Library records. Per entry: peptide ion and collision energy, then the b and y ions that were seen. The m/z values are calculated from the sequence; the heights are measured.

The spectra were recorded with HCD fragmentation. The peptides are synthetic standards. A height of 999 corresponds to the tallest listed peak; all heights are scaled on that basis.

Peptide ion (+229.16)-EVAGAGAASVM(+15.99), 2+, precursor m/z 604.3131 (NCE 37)
[943.505, 250][b9] [856.473, 330][b8]
[785.435, 679][b7] [714.398, 999][b6]
[657.377, 300][b5] [586.340, 310][b4]
[529.318, 200][b3] [458.281, 190][b2]
[359.213, 140][b1] [352.154, 30][y3]
[265.122, 210][y2] [166.053, 779][y1]

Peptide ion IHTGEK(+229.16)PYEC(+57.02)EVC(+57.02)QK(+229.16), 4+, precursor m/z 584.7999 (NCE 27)
[916.929, 40][b13^2] [895.520, 30][b6]
[836.914, 410][b12^2] [787.380, 949][b11^2]
[763.433, 110][y4] [722.858, 220][b10^2]
[721.336, 20][y9^2] [664.365, 999][y3]
[654.308, 30][b14^3] [642.843, 360][b9^2]
[611.622, 70][b13^3] [578.322, 200][b8^2]
[558.278, 140][b12^3] [538.262, 30][b5]
[526.757, 20][y6^2] [525.255, 200][b11^3]
[504.334, 699][y2] [496.790, 40][b7^2]
[482.241, 60][b10^3] [448.264, 350][b6^2]
[428.898, 40][b9^3] [382.220, 90][y4^2]
[376.276, 529][y1] [352.198, 30][b3]
[332.686, 470][y3^2] [252.671, 30][y2^2]
[251.150, 160][b2]

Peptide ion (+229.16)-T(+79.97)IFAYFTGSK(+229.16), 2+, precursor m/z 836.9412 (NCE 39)
[1262.698, 160][y9] [1149.614, 330][y8]
[1052.505, 10][b6] [1002.546, 330][y7]
[931.509, 460][y6] [905.437, 40][b5]
[768.445, 669][y5] [742.374, 100][b4]
[671.337, 130][b3] [621.377, 919][y4]
[524.268, 70][b2] [520.329, 999][y3]
[466.258, 30][y6^2] [463.308, 440][y2]
[411.184, 779][b1] [376.276, 999][y1]

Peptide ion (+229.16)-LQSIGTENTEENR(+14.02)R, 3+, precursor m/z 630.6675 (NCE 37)
[1431.716, 80][b11] [1072.584, 140][b8]
[958.541, 360][b7] [932.454, 70][y7]
[858.442, 400][b13^2] [829.498, 330][b6]
[774.374, 500][y13^2] [728.450, 619][b5]
[710.345, 260][y12^2] [671.429, 529][b4]
[666.829, 140][y11^2] [610.287, 250][y10^2]
[588.321, 50][y4] [581.776, 150][y9^2]
[558.345, 999][b3] [531.252, 80][y8^2]
[471.313, 509][b2] [466.731, 569][y7^2]
[459.279, 130][y3] [409.709, 160][y6^2]
[359.186, 80][y5^2] [343.254, 400][b1]
[294.664, 390][y4^2] [230.143, 549][y3^2]
[175.119, 529][y1]

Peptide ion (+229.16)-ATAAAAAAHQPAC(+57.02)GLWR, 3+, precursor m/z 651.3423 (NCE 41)
[1195.579, 10][y10] [1124.542, 30][y9]
[987.483, 100][y8] [965.537, 10][b9]
[859.424, 769][y7] [828.478, 500][b8]
[762.372, 90][y6] [757.441, 789][b7]
[691.334, 80][y5] [686.403, 879][b6]
[615.366, 999][b5] [547.301, 50][b10^2]
[544.329, 659][b4] [531.304, 100][y4]
[483.272, 40][b9^2] [473.292, 490][b3]
[402.255, 180][b2] [361.198, 80][y2]
[301.207, 150][b1] [175.119, 330][y1]

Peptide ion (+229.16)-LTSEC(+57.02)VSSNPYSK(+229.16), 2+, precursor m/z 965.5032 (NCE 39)
[1587.752, 20][y12] [1486.704, 30][y11]
[1399.672, 10][y10] [1304.635, 10][b10]
[1270.630, 50][y9] [1207.583, 210][b9]
[1110.599, 60][y8] [1093.540, 90][b8]
[1011.531, 200][y7] [1006.508, 160][b7]
[924.499, 120][y6] [919.476, 200][b6]
[837.467, 140][y5] [820.407, 519][b5]
[723.424, 999][y4] [660.377, 390][b4]
[626.371, 80][y3] [531.334, 190][b3]
[463.308, 589][y2] [444.302, 330][b2]
[376.276, 450][y1] [343.254, 609][b1]

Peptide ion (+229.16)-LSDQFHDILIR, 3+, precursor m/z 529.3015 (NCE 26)
[913.525, 40][y7] [820.440, 669][b5]
[766.457, 500][y6] [706.393, 80][b10^2]
[673.372, 609][b4] [649.851, 300][b9^2]
[629.398, 999][y5] [622.325, 50][y10^2]
[593.309, 280][b8^2] [545.313, 699][b3]
[536.767, 779][b7^2] [521.296, 280][y8^2]
[514.371, 450][y4] [479.253, 440][b6^2]
[457.266, 210][y7^2] [430.286, 30][b2]
[401.287, 190][y3] [383.732, 779][y6^2]
[288.203, 30][y2] [175.119, 210][y1]

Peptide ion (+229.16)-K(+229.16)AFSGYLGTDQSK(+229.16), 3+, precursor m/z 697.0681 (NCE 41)
[1282.756, 40][b8] [1225.734, 40][b7]
[1140.610, 30][y8] [1112.651, 210][b6]
[977.547, 170][y7] [949.587, 320][b5]
[892.566, 90][b4] [864.462, 519][y6]
[813.948, 30][b11^2] [807.441, 180][y5]
[805.534, 90][b3] [749.919, 210][b10^2]
[706.393, 290][y4] [692.405, 40][b9^2]
[658.465, 140][b2] [641.882, 240][b8^2]
[613.371, 260][b7^2] [591.366, 579][y3]
[587.428, 210][b1] [556.829, 739][b6^2]
[475.297, 999][b5^2] [463.308, 589][y2]
[446.786, 430][b4^2] [403.270, 210][b3^2]
[376.276, 400][y1] [329.736, 130][b2^2]
[294.218, 140][b1^2]

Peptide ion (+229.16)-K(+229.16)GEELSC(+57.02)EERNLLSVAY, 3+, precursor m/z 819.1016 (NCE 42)
[1391.724, 50][b8] [1353.647, 40][y11]
[1102.651, 50][b6] [1064.573, 50][y9]
[1052.559, 70][b14^2] [1015.619, 70][b5]
[1009.043, 80][b13^2] [952.501, 160][b12^2]
[935.531, 60][y8] [902.535, 150][b4]
[895.959, 160][b11^2] [838.938, 100][b10^2]
[773.492, 130][b3] [760.887, 280][b9^2]
[696.366, 569][b8^2] [631.844, 180][b7^2]
[587.428, 140][b1] [551.829, 210][b6^2]
[508.313, 250][b5^2] [451.771, 629][b4^2]
[387.250, 300][b3^2] [322.728, 40][b2^2]
[294.218, 70][b1^2] [253.118, 340][y2]
[182.081, 999][y1]

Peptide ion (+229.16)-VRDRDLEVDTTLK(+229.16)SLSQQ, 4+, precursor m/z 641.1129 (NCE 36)
[919.541, 53][y6] [821.952, 79][b12^2]
[805.792, 315][b17^3] [765.410, 105][b11^2]
[763.106, 394][b16^3] [734.095, 500][b15^3]
[714.886, 79][b10^2] [696.400, 841][b14^3]
[667.390, 868][b13^3] [664.362, 920][b9^2]
[606.849, 26][b8^2] [600.367, 131][b3]
[557.314, 184][b7^2] [510.609, 53][b11^3]
[492.793, 26][b6^2] [476.926, 79][b10^3]
[443.244, 342][b9^3] [436.251, 263][b5^2]
[404.901, 26][b8^3] [378.738, 105][b4^2]
[362.167, 79][y3] [291.170, 26][b5^3]
[275.135, 79][y2] [147.076, 999][y1]